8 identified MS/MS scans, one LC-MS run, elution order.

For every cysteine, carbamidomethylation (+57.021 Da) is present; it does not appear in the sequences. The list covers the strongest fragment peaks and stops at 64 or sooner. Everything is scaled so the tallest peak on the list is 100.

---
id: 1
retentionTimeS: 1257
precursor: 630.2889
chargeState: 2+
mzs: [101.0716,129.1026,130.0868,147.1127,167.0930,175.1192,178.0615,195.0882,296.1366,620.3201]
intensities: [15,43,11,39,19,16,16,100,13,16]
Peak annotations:
mz,ion
147.1127,y1
195.0882,b2
296.1366,b3
129.1026,y1-18
130.0868,y1-17
167.0930,a2
Suggested sequence: GHTDASAAAAMEK 0.90
Theoretical neutral mass: 1258.5612 Da
Bond coverage: 3 of 12
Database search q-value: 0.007
Observed mass: 1258.563 Da
Order not fixed by the main ion series: G1-H2, D4-E12

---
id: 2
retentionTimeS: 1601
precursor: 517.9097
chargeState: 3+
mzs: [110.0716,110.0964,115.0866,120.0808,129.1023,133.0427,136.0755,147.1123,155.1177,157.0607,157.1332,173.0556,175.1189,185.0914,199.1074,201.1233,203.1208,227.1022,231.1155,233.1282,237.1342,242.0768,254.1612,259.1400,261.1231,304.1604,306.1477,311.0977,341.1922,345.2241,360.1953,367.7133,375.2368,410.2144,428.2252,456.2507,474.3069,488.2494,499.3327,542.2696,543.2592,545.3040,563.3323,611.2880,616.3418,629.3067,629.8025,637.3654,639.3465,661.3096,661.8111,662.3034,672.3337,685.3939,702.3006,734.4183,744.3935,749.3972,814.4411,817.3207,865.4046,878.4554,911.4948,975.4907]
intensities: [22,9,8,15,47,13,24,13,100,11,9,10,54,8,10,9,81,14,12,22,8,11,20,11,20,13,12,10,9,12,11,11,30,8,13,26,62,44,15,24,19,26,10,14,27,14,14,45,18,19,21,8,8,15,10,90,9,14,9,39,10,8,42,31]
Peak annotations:
mz,ion
175.1189,y1
563.3323,y4
749.3972,y6
975.4907,y8
488.2494,y8^2
661.3096,y12^2
231.1155,b2
499.3327,y4-64
685.3939,y6-64
814.4411,y7-64
911.4948,y8-64
456.2507,y8-64^2
629.3067,y12-64^2
203.1208,a2
629.8025,y12-64^2 iso1
661.8111,y12^2 iso1
Suggested sequence: VMGDSSPEADKLM[+15.9949]R 0.90
Theoretical neutral mass: 1550.7069 Da
Bond coverage: 5 of 13
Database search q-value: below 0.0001
Observed mass: 1550.707 Da
Order not fixed by the main ion series: V1-M2, G3-S6, P7-E8, A9-D10, K11-M13

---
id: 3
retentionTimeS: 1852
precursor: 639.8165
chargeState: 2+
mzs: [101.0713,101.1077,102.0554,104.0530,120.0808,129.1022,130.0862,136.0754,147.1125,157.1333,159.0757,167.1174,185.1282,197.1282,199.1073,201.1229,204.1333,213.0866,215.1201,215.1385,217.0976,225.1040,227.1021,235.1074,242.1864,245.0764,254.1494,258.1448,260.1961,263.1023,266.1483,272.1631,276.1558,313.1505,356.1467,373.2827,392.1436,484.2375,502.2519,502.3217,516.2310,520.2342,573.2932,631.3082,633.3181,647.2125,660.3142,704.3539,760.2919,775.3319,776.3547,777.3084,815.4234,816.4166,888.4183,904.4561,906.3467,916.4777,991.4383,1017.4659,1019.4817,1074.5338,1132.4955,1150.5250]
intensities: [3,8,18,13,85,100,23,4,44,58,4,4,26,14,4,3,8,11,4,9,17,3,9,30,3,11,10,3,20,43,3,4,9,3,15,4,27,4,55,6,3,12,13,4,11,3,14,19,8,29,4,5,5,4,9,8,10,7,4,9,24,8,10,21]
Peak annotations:
mz,ion
147.1125,y1
260.1961,y2
373.2827,y3
502.3217,y4
904.4561,y8
1019.4817,y9
1150.5250,y10
777.3084,b7
906.3467,b8
129.1022,y1-18
130.0862,y1-17
242.1864,y2-18
101.1077,a1
631.3082,p-17^2
102.0554,imm(E)
104.0530,imm(M)
Suggested sequence: KMDEGSEELLK 0.99
Theoretical neutral mass: 1277.6173 Da
Bond coverage: 7 of 10
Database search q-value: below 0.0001
Observed mass: 1277.618 Da
Order not fixed by the main ion series: E4-E7
Probable second peptide in the scan: FDEIDSAPEEK [z=2] - b2 263.1023, y2 276.1558, b3 392.1436, y4 502.2519, y6 660.3142, y9 1017.4659, y10 1132.4955

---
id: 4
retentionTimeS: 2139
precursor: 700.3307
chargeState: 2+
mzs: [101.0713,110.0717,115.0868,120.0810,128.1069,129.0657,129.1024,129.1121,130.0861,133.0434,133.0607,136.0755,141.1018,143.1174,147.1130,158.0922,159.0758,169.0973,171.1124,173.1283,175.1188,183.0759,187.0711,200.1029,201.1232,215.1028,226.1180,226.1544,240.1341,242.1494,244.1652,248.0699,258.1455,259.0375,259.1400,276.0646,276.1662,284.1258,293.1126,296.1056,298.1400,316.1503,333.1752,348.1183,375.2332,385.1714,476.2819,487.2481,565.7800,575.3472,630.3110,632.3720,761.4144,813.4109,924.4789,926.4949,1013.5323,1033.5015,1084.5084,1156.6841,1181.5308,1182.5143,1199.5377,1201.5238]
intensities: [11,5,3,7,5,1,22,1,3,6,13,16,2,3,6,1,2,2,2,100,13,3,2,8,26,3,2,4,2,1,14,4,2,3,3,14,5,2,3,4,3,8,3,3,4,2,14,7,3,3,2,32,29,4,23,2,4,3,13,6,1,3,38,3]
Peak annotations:
mz,ion
175.1188,y1
276.1662,y2
375.2332,y3
476.2819,y4
575.3472,y5
632.3720,y6
761.4144,y7
924.4789,y8
1084.5084,y9
1199.5377,y10
201.1232,b2
316.1503,b3
158.0922,y1-17
259.1400,y2-17
1181.5308,y10-18
1182.5143,y10-17
298.1400,b3-18
173.1283,a2
159.0758,int(EG-28)
187.0711,int(EG)
215.1028,int(VD)
240.1341,int(GVT-18)
248.0699,int(DC-28)
258.1455,int(GVT)
276.0646,int(DC)
293.1126,int(YE)
129.1121,imm(R)
133.0434,imm(C(cam))
136.0755,imm(Y)
Suggested sequence: TVDCYEGVTVTR 0.99
Theoretical neutral mass: 1398.6449 Da
Bond coverage: 10 of 11
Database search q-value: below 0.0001
Observed mass: 1398.647 Da
Order not fixed by the main ion series: T1-V2

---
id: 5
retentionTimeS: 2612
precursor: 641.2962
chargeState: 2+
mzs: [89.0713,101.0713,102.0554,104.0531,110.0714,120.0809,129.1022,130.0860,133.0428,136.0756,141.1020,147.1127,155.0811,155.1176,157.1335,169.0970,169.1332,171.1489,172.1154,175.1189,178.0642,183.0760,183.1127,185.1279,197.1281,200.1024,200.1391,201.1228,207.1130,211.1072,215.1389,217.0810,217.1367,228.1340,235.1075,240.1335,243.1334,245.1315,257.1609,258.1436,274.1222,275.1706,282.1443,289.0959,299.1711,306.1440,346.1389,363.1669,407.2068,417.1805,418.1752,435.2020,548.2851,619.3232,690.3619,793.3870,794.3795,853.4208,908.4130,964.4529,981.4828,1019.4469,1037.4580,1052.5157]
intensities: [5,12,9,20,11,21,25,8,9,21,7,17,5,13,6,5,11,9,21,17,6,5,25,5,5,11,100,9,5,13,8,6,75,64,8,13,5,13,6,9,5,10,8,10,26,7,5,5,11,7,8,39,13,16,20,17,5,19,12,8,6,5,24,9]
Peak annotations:
mz,ion
175.1189,y1
407.2068,y3
793.3870,y7
908.4130,y8
1037.4580,y9
245.1315,b2
1019.4469,y9-18
217.1367,a2
102.0554,imm(E)
104.0531,imm(M)
Suggested sequence: MIEDGTLDTMR 0.99
Theoretical neutral mass: 1280.5741 Da
Bond coverage: 5 of 10
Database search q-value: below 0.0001
Observed mass: 1280.578 Da
Order not fixed by the main ion series: M1-I2, G5-D8, T9-M10
Probable second peptide in the scan: NLAQYAAICQK [z=2] - y1 147.1127, b2 228.1340, y2 275.1706, b3 299.1711, y3 435.2020, y4 548.2851, y5 619.3232, y6 690.3619, y7 853.4208, y8 981.4828, y9 1052.5157

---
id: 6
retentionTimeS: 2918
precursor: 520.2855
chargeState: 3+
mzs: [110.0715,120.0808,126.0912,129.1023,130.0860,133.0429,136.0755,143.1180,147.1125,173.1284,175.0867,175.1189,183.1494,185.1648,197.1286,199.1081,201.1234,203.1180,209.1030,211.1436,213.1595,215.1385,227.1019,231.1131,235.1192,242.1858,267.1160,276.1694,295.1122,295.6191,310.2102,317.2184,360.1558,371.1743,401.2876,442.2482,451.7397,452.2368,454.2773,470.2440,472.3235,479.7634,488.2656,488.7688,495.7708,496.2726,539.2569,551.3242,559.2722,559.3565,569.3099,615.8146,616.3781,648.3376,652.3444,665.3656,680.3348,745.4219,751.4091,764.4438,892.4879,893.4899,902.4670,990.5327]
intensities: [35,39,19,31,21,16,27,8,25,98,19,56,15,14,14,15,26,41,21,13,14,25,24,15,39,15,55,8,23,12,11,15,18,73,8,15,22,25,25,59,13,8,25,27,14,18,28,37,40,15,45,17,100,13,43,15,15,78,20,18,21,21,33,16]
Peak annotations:
mz,ion
147.1125,y1
317.2184,y3
454.2773,y4
551.3242,y5
276.1694,y5^2
665.3656,y6
764.4438,y7
893.4899,y8
990.5327,y9
495.7708,y9^2
371.1743,b3
470.2440,b4
569.3099,b5
129.1023,y1-18
130.0860,y1-17
648.3376,y6-17
452.2368,b4-18
133.0429,a1
442.2482,a4
310.2102,int(PLV)
110.0715,imm(H)
Suggested sequence: CPLVVPEVNPHAVK 0.99
Theoretical neutral mass: 1557.8337 Da
Bond coverage: 10 of 13
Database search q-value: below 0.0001
Observed mass: 1557.835 Da
Order not fixed by the main ion series: C1-L3, A12-V13

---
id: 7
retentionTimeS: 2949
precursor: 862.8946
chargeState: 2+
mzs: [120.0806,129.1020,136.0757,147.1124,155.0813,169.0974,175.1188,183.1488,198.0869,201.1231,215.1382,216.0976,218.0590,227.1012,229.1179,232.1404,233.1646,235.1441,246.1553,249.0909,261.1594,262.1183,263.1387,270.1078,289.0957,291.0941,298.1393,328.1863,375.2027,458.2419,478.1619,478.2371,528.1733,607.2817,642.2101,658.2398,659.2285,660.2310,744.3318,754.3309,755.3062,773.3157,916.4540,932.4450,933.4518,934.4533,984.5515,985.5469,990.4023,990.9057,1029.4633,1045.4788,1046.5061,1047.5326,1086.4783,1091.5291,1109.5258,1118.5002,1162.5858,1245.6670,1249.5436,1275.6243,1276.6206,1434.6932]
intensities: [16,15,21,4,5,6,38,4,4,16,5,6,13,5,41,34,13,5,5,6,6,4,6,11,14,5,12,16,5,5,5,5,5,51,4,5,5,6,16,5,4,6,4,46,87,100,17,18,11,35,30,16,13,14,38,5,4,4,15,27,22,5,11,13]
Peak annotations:
mz,ion
175.1188,y1
232.1404,y2
607.2817,y5
1029.4633,y9
1086.4783,y10
1249.5436,y11
261.1594,b2
375.2027,b3
1118.5002,b10
458.2419,b4-18
233.1646,a2
120.0806,imm(F)
136.0757,imm(Y)
Suggested sequence: IFNTYGPGMHPYDGR 0.99
Theoretical neutral mass: 1723.7777 Da
Bond coverage: 8 of 14
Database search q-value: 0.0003
Observed mass: 1723.775 Da
Order not fixed by the main ion series: I1-F2, P7-H10, P11-D13

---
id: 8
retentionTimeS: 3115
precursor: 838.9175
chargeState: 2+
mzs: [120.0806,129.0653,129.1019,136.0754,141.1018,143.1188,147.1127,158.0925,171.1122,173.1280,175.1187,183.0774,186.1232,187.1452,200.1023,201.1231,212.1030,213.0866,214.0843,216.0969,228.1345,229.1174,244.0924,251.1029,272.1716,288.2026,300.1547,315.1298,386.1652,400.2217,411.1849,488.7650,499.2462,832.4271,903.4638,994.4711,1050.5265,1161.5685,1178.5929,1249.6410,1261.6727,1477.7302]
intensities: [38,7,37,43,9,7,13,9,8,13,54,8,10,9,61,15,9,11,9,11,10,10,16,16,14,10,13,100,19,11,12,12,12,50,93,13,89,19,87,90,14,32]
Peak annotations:
mz,ion
175.1187,y1
832.4271,y8
903.4638,y9
1050.5265,y10
1178.5929,y11
1249.6410,y12
1477.7302,y14
200.1023,b2
315.1298,b3
499.2462,b5
158.0925,y1-17
1161.5685,y11-17
183.0774,b2-17
411.1849,b4-17
201.1231,int(DI-28)
216.0969,int(SQ)
229.1174,int(DI)
244.0924,int(QD)
300.1547,int(DIA)
120.0806,imm(F)
Suggested sequence: AQDIAQFASQQATAAR 0.90
Theoretical neutral mass: 1675.8278 Da
Bond coverage: 8 of 15
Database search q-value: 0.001
Observed mass: 1675.820 Da
Order not fixed by the main ion series: A1-Q2, S9-A15

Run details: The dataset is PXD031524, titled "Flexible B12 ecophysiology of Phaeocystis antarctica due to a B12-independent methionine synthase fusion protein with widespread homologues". The sample analysed here came from Phaeocystis antarctica. The study examines how the Antarctic haptophyte Phaeocystis antarctica responds to a matrix of iron and vitamin B12 conditions, testing whether it requires B12. Cultures were analysed by label-free shotgun proteomics with proteogenomics, which detected a B12-independent methionine synthase fusion protein (MetE-fusion). The protease here was trypsin. Acquired on Q Exactive.